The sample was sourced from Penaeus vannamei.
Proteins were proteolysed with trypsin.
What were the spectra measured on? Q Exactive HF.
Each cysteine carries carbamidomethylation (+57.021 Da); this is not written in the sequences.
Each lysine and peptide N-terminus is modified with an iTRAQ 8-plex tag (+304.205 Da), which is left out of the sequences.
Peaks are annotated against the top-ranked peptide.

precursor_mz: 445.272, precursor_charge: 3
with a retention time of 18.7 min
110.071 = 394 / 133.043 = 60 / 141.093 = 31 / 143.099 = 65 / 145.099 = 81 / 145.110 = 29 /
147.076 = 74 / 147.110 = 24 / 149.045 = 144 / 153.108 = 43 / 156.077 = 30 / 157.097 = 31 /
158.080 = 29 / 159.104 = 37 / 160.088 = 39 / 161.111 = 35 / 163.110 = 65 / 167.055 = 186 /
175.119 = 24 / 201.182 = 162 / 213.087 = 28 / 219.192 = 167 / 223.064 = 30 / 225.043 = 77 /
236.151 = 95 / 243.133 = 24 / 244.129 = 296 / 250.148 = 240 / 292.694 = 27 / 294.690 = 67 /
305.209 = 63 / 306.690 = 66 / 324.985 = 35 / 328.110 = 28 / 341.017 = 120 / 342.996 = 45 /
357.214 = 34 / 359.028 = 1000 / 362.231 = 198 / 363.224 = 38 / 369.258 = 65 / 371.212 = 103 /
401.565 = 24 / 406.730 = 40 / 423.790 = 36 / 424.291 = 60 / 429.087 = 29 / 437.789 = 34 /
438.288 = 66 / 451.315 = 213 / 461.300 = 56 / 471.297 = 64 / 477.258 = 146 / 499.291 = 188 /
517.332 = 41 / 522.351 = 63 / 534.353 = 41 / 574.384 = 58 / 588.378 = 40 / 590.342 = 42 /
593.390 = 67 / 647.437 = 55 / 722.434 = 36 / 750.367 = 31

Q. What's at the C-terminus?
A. K (lysine).

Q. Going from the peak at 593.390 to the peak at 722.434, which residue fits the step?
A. The gap is 129.044, which matches glutamate (E), residue mass 129.043.

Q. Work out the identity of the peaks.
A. 451.315: y1 +K, 522.351: y2 +A, 593.390: y3 +A, 722.434: y4 +E, 362.231: b1 +G, 499.291: b2 +H, 250.148: b2²⁺, 306.690: b3²⁺ +L, 371.212: b4²⁺ +E, 406.730: b5²⁺ +A, 471.297: a2, 110.071: immonium H, 305.209: intact tag

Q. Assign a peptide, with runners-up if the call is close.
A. GHLEAAK
Match confidence: very strong